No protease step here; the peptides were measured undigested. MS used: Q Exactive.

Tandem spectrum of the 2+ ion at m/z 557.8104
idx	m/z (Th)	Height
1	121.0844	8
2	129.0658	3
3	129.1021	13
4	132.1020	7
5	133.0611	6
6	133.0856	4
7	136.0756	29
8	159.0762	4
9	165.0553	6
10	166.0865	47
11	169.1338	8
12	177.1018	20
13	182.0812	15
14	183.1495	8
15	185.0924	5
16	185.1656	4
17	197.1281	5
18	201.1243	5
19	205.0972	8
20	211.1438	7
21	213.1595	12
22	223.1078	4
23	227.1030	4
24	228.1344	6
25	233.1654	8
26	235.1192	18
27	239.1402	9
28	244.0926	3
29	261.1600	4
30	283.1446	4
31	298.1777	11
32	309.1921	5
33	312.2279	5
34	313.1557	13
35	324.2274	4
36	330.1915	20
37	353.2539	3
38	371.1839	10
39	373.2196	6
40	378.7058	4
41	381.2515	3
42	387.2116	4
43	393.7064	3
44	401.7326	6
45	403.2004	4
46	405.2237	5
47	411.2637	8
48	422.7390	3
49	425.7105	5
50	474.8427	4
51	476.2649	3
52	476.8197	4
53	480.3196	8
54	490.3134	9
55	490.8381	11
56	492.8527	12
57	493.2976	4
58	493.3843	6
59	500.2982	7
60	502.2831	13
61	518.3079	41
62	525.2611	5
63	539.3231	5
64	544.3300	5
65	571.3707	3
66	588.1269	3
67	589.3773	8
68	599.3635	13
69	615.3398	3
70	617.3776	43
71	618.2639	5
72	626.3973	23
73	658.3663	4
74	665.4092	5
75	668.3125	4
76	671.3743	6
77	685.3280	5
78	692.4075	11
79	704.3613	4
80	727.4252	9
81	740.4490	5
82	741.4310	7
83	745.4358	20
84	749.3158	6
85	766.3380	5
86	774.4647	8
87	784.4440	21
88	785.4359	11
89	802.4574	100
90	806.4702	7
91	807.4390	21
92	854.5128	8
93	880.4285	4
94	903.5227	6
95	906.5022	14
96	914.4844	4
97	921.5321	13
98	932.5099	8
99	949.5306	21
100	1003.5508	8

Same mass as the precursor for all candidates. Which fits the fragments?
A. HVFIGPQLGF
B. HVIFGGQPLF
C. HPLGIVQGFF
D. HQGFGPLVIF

C, sequence HPLGIVQGFF.

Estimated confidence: very high
Matched peaks: 166.09: y1 | 177.10: int(GF-CO) | 183.15: int(PL-CO) | 185.17: int(IV-CO) | 205.10: int(GF) | 211.14: int(PL) | 213.16: int(IV) | 228.13: int(VQ) | 235.12: b2 | 309.19: b6 2+ | 313.16: y2 | 330.19: b3-H2O | 373.22: b7 2+ | 381.25: int(PLGI) | 387.21: b4-H2O | 401.73: b8 2+ | 405.22: b4 | 480.32: int(PLGIV) | 490.31: a5 | 500.30: b5-H2O | 518.31: b5 | 599.36: b6-H2O | 617.38: b6 | 727.43: b7-H2O | 745.44: b7 | 774.46: a8 | 784.44: b8-H2O | 785.44: b8-NH3 | 802.46: b8 | 921.53: a9 | 949.53: b9